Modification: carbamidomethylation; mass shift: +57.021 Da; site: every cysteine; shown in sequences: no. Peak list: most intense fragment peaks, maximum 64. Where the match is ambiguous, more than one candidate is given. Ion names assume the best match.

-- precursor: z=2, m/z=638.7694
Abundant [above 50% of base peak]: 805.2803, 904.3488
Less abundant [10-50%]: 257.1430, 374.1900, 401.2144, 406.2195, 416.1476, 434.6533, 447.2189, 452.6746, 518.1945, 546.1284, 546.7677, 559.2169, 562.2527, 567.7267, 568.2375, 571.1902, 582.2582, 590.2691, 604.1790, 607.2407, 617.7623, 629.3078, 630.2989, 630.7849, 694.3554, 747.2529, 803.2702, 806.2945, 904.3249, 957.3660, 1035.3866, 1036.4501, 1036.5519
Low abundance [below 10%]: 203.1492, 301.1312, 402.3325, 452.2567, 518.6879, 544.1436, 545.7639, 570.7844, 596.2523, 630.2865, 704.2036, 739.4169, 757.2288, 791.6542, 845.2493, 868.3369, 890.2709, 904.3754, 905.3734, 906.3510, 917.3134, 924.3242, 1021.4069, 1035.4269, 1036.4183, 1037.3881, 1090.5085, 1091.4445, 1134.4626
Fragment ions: {"y4": 447.2189, "y5": 562.2527, "y6": 805.2803, "y7": 904.3488, "y7^2+": 452.6746, "y8": 1035.3866, "y8^2+": 518.1945, "y9": 1134.4626, "y9^2+": 567.7267, "y9-17^2+": 559.2169}
Best hit: AAVMVY[Phospho]DDANK (prob. 0.99)
PTMs: phosphorylation on Y6 | Precursor mass error: +2.8 ppm | Matched intensity: 35% | Cleavages seen: 6 of 10 | From protein: Protein enabled homolog (ENAH, Q8N8S7) | Position in protein: 11-21

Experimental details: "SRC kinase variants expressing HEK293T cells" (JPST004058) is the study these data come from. Sample organism: Homo sapiens. Recorded for this sample: strain: HEK293T; material: cell lysate; extract: TiO2 phosphopeptide enrichment. The proteins had been digested by trypsin.